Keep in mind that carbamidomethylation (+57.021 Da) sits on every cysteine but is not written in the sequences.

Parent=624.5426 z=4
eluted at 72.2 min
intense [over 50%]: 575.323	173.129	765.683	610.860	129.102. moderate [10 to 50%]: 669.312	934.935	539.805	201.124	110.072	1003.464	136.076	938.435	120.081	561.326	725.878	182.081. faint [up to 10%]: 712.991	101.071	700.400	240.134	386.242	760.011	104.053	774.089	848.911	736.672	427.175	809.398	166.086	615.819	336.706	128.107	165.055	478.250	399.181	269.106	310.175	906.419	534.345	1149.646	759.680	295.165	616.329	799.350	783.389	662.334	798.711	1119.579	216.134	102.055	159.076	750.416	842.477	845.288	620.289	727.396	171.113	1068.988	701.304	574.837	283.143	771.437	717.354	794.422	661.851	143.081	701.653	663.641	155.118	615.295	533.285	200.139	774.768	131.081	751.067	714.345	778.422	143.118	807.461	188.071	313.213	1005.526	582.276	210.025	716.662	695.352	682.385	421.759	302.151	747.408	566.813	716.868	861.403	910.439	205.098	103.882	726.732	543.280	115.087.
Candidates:
#1 TVSAMHGDMDQKERDVIMREF	almost certain
Theoretical neutral mass: 2494.1403 Da
Precursor error: +0.4 ppm
Matched intensity: 45%
Cleavages seen: 16 of 20
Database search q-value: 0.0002
Taxon: Homo sapiens
Order taken from the database: K12-E13, R14-D15, M18-E20
Annotated peaks:
m/z 173.129: a2
m/z 765.683: y19(3+)
m/z 669.312: y16(3+)
m/z 934.935: y15(2+)
m/z 201.124: b2
m/z 110.072: H immonium
m/z 1003.464: y16(2+)
m/z 120.081: F immonium
m/z 725.878: y11(2+)
m/z 712.991: y17(3+)
m/z 101.071: Q immonium
m/z 104.053: M immonium
m/z 848.911: y13(2+)
m/z 736.672: y18(3+)
m/z 427.175: int. SAMH
m/z 166.086: y1
m/z 269.106: int. MH
m/z 906.419: y14(2+)
m/z 799.350: b8
m/z 783.389: y12(2+)
m/z 798.711: y20(3+)
m/z 102.055: E immonium
m/z 159.076: int. SA
m/z 620.289: parent-NH3(4+)
m/z 1068.988: y17(2+)
m/z 794.422: y6
m/z 661.851: y10(2+)
m/z 533.285: y8(2+)
m/z 131.081: int. SA-CO
m/z 582.276: y4
m/z 695.352: y5
m/z 716.868: y11-H2O(2+)

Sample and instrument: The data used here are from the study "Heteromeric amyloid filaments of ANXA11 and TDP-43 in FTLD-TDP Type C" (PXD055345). Material from Homo sapiens was analysed. Recorded for this sample: material: prefrontal cortex, sarkosyl-insoluble filament extract; clinical group: FTLD-TDP type C; extract: sarkosyl-insoluble, chymotrypsin digest; fraction: 3. Digest: chymotrypsin. Tandem mass spectra were obtained on Q Exactive Plus by means of HCD fragmentation.